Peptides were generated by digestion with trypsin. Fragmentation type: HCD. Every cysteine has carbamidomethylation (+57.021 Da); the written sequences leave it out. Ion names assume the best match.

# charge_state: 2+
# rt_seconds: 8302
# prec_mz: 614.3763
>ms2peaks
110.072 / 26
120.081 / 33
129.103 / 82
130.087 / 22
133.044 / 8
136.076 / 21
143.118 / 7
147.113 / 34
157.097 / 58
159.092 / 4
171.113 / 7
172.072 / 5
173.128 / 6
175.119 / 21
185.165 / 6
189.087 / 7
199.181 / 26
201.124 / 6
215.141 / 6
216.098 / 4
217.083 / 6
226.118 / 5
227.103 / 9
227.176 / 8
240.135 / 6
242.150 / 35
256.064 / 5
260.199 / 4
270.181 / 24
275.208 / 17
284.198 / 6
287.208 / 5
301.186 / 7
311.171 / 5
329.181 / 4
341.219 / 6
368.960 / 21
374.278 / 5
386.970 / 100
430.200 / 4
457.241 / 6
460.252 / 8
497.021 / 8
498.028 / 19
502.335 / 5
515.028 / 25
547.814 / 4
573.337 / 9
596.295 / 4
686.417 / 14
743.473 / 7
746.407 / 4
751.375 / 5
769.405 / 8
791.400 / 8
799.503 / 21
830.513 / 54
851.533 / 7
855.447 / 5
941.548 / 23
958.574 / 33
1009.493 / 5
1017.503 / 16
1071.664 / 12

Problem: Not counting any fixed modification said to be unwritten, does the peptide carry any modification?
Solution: Yes, it has carbamylation on the N-terminus.

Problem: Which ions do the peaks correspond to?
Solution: {"147.113": "y1+ +K", "275.208": "y2+ +K", "374.278": "y3+ +V", "502.335": "y4+ +Q", "743.473": "y6+ +QL", "830.513": "y7+ +S", "958.574": "y8+ +Q", "1071.664": "y9+ +L", "157.097": "b1+ +[Carbamyl]-L", "270.181": "b2+ +L", "130.087": "y1-NH3+", "941.548": "y8-NH3+", "129.103": "a1+", "311.171": "int LQS-H2O", "329.181": "int LQS", "341.219": "int LQV", "457.241": "int LQSQ"}

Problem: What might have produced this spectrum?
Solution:
  [Carbamyl]-LLQSQLQVKK [0.99]

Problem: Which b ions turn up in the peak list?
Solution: b1 and b2.

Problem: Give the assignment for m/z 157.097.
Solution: What appears at m/z 157.097 is b1+, namely the first residue (L), charge 1+.

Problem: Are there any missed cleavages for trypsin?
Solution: Cleavage was missed after K9, for a total of 1.

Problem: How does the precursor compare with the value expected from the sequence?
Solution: The calculated m/z equals 614.3746; accordingly, the error equals +2.7 ppm.